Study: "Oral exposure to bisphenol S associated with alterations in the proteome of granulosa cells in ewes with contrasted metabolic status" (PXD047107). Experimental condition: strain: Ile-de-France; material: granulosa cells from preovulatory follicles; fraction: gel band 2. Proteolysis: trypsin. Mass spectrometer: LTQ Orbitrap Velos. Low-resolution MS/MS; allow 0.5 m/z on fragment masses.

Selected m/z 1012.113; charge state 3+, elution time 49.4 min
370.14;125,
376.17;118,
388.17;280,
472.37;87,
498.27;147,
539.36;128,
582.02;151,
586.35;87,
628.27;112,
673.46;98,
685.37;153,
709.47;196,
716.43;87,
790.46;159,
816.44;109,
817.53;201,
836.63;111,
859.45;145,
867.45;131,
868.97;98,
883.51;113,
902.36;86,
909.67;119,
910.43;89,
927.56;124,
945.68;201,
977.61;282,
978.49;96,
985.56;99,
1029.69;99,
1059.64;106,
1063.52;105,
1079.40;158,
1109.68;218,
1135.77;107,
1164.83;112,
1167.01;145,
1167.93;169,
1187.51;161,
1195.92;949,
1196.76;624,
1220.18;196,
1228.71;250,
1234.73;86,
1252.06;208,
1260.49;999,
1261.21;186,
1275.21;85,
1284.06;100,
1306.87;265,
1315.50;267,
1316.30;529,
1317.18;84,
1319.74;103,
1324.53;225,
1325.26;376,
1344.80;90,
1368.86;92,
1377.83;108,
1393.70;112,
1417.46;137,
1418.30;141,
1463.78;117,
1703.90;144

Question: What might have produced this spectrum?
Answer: NSWQEGDTYAC[Carbamidomethyl]VVM[Oxidation]HEALHNHYTQK, very high, 99%

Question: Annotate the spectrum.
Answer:
* 376.17 = y3+
* 539.36 = y4+
* 790.46 = y6+
* 927.56 = y7+
* 1377.83 = y11+
* 977.61 = y16++
* 1109.68 = y18++
* 1167.01 = y19++
* 1195.92 = y20++
* 1260.49 = y21++
* 1324.53 = y22++
* 1417.46 = y23++
* 388.17 = b3+
* 817.53 = b7+
* 370.14 = b3-H2O+
* 498.27 = b4-H2O+
* 685.37 = b6-NH3+
* 1063.52 = b9-H2O+

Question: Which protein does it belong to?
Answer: Uncharacterized protein (A0AC11DIZ4), residues 267 to 291; it is shared, with other genes numbering 2.

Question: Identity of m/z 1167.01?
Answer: What appears at m/z 1167.01 is y19++, namely the last 19 residues (DTYACVVMHEALHNHYTQK), charge 2+.